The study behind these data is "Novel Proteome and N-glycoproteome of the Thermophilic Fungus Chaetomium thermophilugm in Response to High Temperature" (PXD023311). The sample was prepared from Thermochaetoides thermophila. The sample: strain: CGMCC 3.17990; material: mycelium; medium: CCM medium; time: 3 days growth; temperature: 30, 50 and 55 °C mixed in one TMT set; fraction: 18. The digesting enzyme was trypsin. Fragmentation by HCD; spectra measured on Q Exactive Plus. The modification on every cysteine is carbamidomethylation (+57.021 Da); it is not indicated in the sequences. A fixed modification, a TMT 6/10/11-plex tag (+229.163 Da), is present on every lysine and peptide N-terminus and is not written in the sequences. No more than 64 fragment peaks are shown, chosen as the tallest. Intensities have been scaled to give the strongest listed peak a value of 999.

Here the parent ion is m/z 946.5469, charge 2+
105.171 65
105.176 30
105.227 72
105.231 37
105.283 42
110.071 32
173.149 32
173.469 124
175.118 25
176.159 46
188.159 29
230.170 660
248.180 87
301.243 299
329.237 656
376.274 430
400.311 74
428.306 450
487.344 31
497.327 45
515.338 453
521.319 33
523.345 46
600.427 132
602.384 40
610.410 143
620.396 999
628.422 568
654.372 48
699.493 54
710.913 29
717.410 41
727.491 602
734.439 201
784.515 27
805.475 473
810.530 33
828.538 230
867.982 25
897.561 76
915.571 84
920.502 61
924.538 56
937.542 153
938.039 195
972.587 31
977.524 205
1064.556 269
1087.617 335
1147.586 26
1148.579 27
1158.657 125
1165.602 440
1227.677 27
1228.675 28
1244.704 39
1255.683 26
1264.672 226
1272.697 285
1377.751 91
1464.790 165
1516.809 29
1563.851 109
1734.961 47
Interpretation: VVSLVTSGDANPFK
Conf.: 0.99
Alternatives: none found
Mods: only the fixed ones
Formula: C80[13C]8H144N18[15N]2O25
Calculated monoisotopic mass: 1891.0821 Da
Precursor mass error: -1.5 ppm
Backbone bonds with an ion: 13 of 13
Protein's organism: Chaetomium thermophilum
Observed mass: 1891.079 Da
Marked peaks: whole tag (230.170) | a1 (301.243) | b1 (329.237) | y1 (376.274) | a2 (400.311) | b2 (428.306) | a3 (487.344) | b3-H2O (497.327) | b3 (515.338) | y2 (523.345) | a4 (600.427) | y3-H2O (602.384) | b4-H2O (610.410) | y3 (620.396) | b4 (628.422) | a5 (699.493) | y4-NH3 (717.410) | b5 (727.491) | y4 (734.439) | y5 (805.475) | b6-H2O (810.530) | b6 (828.538) | b7-H2O (897.561) | b7 (915.571) | y6 (920.502) | precursor-H2O^2 (937.542) | precursor-NH3^2 (938.039) | b8 (972.587) | y7 (977.524) | y8 (1064.556) | b9 (1087.617) | y9-H2O (1147.586) | y9-NH3 (1148.579) | b10 (1158.657) | y9 (1165.602) | a11 (1244.704) | y10 (1264.672) | b11 (1272.697) | y11 (1377.751) | y12 (1464.790) | b13 (1516.809) | y13 (1563.851)